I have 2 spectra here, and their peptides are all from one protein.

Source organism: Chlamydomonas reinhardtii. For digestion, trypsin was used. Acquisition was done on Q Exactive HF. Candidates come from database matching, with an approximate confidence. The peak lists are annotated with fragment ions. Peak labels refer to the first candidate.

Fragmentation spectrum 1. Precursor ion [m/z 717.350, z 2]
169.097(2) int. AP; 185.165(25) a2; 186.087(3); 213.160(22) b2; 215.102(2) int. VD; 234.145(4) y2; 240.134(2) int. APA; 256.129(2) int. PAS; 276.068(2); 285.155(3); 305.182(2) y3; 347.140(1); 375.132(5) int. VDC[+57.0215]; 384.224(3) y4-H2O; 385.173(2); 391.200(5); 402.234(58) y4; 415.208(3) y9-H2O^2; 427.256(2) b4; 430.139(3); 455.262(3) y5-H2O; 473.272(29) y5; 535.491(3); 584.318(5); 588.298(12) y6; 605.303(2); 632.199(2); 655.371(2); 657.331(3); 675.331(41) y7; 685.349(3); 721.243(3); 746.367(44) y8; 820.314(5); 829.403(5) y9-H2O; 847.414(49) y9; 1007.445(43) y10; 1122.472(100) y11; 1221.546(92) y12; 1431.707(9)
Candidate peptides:
* VIVDC[+57.0215]TASDAPASK | 0.99

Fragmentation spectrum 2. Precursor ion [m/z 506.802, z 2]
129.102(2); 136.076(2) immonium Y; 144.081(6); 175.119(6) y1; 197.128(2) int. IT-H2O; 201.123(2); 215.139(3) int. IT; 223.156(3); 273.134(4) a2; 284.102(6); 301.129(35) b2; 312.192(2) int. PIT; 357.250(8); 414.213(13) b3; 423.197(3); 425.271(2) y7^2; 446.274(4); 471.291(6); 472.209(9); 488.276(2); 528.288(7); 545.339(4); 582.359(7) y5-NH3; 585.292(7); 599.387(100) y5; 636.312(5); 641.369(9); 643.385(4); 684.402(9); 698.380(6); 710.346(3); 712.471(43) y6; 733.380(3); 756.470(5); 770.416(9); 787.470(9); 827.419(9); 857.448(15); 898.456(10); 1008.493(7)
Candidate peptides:
* YHIPITIR | 0.98

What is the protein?
ACT domain-containing protein (CHLRE_18g749447v5, A0A2K3CNJ5).

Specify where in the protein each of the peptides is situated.
YHIPITIR (371-378), VIVDCTASDAPASK (651-664).

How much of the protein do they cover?
2%, that is 22 of 923 residues.